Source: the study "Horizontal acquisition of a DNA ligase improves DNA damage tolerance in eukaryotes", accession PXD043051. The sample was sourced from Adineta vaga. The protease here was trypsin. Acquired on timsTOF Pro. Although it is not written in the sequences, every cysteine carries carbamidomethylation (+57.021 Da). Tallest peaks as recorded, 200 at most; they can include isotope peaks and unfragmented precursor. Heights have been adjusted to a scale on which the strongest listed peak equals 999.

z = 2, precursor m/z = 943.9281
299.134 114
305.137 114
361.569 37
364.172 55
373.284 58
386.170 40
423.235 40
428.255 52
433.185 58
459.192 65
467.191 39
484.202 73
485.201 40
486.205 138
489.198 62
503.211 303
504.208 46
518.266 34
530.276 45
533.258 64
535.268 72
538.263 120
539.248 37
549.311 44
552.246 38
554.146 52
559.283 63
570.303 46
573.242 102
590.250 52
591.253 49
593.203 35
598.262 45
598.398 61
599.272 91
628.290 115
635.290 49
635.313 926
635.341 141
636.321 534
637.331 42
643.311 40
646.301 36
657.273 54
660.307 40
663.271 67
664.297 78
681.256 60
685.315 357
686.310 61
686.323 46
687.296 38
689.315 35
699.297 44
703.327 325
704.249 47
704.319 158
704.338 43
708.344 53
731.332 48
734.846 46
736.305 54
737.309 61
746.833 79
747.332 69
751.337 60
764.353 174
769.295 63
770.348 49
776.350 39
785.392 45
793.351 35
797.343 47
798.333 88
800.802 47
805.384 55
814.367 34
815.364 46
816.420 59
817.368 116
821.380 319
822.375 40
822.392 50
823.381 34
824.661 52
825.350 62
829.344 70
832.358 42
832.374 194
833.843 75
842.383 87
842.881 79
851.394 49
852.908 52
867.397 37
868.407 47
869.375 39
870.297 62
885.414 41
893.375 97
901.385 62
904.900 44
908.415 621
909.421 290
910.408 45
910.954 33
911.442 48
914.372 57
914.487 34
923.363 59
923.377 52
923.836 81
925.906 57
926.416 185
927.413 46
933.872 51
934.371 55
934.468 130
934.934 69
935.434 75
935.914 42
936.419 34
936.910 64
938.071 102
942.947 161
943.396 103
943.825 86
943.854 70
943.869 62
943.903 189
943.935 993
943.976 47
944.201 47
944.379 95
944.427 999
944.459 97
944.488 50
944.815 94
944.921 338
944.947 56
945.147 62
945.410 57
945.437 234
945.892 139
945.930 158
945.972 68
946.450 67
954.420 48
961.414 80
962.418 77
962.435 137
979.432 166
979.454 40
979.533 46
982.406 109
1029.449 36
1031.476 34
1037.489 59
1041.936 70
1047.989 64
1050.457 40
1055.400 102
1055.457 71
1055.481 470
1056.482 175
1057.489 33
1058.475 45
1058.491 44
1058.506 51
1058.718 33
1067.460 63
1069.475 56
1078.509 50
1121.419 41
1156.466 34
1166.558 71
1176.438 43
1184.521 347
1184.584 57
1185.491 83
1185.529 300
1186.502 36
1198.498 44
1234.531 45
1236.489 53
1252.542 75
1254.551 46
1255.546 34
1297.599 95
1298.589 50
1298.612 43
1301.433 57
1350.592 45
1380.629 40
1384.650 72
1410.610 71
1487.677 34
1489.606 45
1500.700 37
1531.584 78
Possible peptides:
1. GESQTSLEFSGEPDFTR (prob. 0.99)
PTMs: none; Theoretical neutral mass: 1885.8330 Da; Mass error: +4.6 ppm; Observed mass: 1885.842 Da; Residues the ladder does not order: G1-T5, F15-R17
Peak assignments: 635.313: y5 | 908.415: y8 | 636.321: y5 13C | 1055.481: y9 | 685.315: b7-H2O | 1184.521: y10 | 703.327: b7 | 821.380: y7 | 503.211: b5 | 1185.529: y10 13C | 909.421: y8 13C | 832.374: b8 | 1056.482: y9 13C | 764.353: y6 | 979.432: b9 | 538.263: y4 | 1297.599: y11 | 842.383: y15-NH3(2+) | 961.414: b9-H2O | 842.881: y15-NH3(2+) 13C | 962.418: b9-H2O 13C | 935.434: prec-H2O(2+) 13C | 1252.542: b12 | 1384.650: y12 | 934.934: prec-H2O(2+) | 489.198: internal EPDF | 686.310: b7-NH3 | 1037.489: y9-H2O | 590.250: b6 | 734.846: y13-NH3(2+) | 686.323: b7-H2O 13C | 1234.531: b12-H2O | 1298.612: y11 13C | 423.235: y3 | 814.367: b8-H2O | 1057.489: y9 13C2